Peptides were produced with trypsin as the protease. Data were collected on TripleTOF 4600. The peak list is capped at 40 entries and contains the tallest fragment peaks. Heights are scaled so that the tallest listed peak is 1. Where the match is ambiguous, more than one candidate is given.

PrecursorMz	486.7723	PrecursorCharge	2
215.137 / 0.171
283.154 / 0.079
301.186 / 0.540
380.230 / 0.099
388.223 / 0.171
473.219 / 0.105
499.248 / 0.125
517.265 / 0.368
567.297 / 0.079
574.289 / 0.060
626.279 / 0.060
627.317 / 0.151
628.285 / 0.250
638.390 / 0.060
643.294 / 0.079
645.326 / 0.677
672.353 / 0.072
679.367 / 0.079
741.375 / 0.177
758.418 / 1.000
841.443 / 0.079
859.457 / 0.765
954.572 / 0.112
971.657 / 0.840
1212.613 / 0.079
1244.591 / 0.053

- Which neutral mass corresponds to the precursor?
  (m/z − 1.00728) × 2 = 971.530 Da.

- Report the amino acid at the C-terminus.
  K = lysine.

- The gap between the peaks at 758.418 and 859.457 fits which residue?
  The gap amounts to 101.039; the matching residue is threonine (T) at residue mass 101.048.

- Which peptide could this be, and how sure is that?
  ITIQESPGK [near certain]

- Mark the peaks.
  * 758.42 = y7
* 859.46 = y8
* 645.33 = y6
* 301.19 = y3
* 517.27 = y5
* 628.29 = y6-NH3
* 741.38 = y7-NH3
* 215.14 = b2
* 388.22 = y4
* 627.32 = y6-H2O
* 499.25 = y5-H2O
* 841.44 = y8-H2O
* 672.35 = b6

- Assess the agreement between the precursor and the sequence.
  By calculation the m/z is 486.7717, which means an error of +1.3 ppm.